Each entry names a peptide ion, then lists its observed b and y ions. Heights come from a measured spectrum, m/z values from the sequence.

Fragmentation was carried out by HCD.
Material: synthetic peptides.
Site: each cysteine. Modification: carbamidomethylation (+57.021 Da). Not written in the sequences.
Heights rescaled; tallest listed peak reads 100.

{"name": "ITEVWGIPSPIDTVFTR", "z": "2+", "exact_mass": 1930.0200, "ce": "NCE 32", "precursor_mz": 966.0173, "peakList": [[175.119, 3, "y1"], [215.139, 5, "b2"], [276.167, 1, "y2"], [344.182, 11, "b3"], [423.235, 3, "y3"], [443.250, 6, "b4"], [474.761, 2, "y8++"], [566.803, 2, "y10++"], [623.351, 14, "y5"], [629.329, 3, "b5"], [686.351, 12, "b6"], [738.378, 2, "y6"], [799.435, 5, "b7"], [948.515, 5, "y8"], [1035.547, 3, "y9"], [1132.600, 100, "y10"], [1245.684, 5, "y11"], [1302.705, 18, "y12"], [1488.785, 9, "y13"]]}

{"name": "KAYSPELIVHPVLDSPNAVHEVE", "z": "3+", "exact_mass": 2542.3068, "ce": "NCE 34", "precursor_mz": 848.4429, "peakList": [[148.060, 17, "y1"], [200.139, 28, "b2"], [363.203, 23, "b3"], [376.171, 4, "y3"], [395.211, 2, "b7++"], [450.235, 30, "b4"], [451.753, 4, "b8++"], [513.230, 100, "y4"], [569.816, 26, "b10++"], [612.299, 9, "y5"], [618.343, 6, "b11++"], [667.877, 11, "b12++"], [676.330, 9, "b6"], [683.336, 4, "y6"], [703.352, 13, "y13++"], [724.419, 6, "b13++"], [771.881, 4, "y14++"], [781.932, 9, "b14++"], [789.414, 23, "b7"], [797.379, 2, "y7"], [825.448, 13, "b15++"], [894.432, 15, "y8"], [902.498, 23, "b8"], [930.996, 11, "b17++"], [966.515, 19, "b18++"], [981.464, 17, "y9"], [1001.567, 32, "b9"], [1016.049, 9, "b19++"], [1047.547, 6, "y19++"], [1096.491, 8, "y10"], [1138.625, 25, "b10"], [1172.595, 2, "y21++"], [1209.575, 9, "y11"], [1405.696, 2, "y13"]]}

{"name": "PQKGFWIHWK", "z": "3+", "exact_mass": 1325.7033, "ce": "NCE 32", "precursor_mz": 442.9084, "peakList": [[147.113, 31, "y1"], [226.119, 46, "b2"], [235.629, 18, "y3++"], [279.655, 3, "b5++"], [292.171, 7, "y4++"], [333.192, 100, "y2"], [354.214, 13, "b3"], [372.695, 12, "b6++"], [385.211, 7, "y5++"], [411.235, 7, "b4"], [429.237, 3, "b7++"], [458.745, 2, "y6++"], [470.251, 92, "y3"], [487.256, 7, "y7++"], [497.767, 15, "b8++"], [551.303, 17, "y8++"], [558.303, 7, "b5"], [583.335, 43, "y4"], [590.806, 2, "b9++"], [615.333, 5, "y9++"], [744.383, 13, "b6"], [769.414, 35, "y5"], [857.467, 9, "b7"], [916.483, 5, "y6"], [973.504, 23, "y7"], [994.526, 3, "b8"]]}

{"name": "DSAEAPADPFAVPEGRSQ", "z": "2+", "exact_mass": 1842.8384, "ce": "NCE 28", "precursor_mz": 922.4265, "peakList": [[147.076, 1, "y1"], [203.066, 2, "b2"], [274.103, 4, "b3"], [403.146, 12, "b4"], [447.231, 7, "y4"], [474.183, 16, "b5"], [544.280, 3, "y10++"], [571.236, 2, "b6"], [576.274, 1, "y5"], [642.273, 2, "b7"], [673.326, 100, "y6"], [685.839, 18, "y13++"], [721.357, 8, "y14++"], [757.300, 3, "b8"], [772.395, 15, "y7"], [843.432, 8, "y8"], [990.500, 2, "y9"], [1001.421, 1, "b10"], [1072.458, 4, "b11"], [1087.553, 47, "y10"], [1171.527, 5, "b12"], [1202.580, 6, "y11"], [1273.617, 2, "y12"], [1370.670, 20, "y13"], [1441.707, 2, "y14"]]}